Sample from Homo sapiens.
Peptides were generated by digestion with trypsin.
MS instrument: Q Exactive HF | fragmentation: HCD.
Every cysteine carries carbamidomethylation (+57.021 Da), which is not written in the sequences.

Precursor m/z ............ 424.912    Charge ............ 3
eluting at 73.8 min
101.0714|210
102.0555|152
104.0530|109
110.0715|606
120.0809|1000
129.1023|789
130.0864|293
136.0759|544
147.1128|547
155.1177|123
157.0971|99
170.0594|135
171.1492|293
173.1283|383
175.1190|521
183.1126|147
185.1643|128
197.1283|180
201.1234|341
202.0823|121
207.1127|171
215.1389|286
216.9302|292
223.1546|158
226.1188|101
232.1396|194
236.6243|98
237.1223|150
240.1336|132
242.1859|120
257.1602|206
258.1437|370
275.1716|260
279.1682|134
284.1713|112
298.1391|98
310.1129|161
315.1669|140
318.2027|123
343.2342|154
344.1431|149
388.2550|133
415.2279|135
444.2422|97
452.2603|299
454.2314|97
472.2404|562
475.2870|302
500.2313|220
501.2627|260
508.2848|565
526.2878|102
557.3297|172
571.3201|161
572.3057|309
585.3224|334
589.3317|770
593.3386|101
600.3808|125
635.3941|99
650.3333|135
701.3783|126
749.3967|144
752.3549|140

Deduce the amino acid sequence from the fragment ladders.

From precursor m/z 424.912 and charge 3+, the neutral mass comes to 1271.714 Da.

From the C-terminus, the y series, with water plus one proton (19.018) as its origin:
y1 147.1128: +128.0950 = K
y2 275.1716: +128.0588 = Q
y3 388.2550: +113.0834 = L/I
y4 475.2870: +87.0320 = S
y5 589.3317: +114.0447 = N
Spacing between the final y ion and MH+: 683.39 = a gap, left open

b ions in order from the N-terminus, measured from a proton (1.007):
b2 242.1859: +241.1786 = a gap that fits K + L/I (order open)
b4 472.2404: +230.0545 = tentatively D + D
b5 585.3224: +113.0820 = L/I

Given the precursor mass, the b ion at 585.3224 and the y ion at 589.3317 break bonds that are 99.07 apart: V

Reading, N- to C-terminus: [241.1786][230.0545]LVNSLQK (unresolved stretches are given as masses). Each L may be isoleucine.

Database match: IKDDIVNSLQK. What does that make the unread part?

241.1786: IK, 241.179 by calculation
230.0545: DD, 230.054 by calculation
Peptide mass: 1271.709 Da (calculated).

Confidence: 99%
Assigned peaks:
ion	m/z
y1-H2O	129.10
y5	589.33
b4	472.24
y1	147.11
y2-NH3	258.14
b5	585.32
y5-NH3	572.31
y4	475.29
y1-NH3	130.09
y2	275.17
immonium Q	101.07
y2-H2O	257.16
a5	557.33
y5-H2O	571.32
int DDI	344.14
int NSL	315.17
y3	388.26
b2	242.19
b4^2+	236.62
a4	444.24
b4-H2O	454.23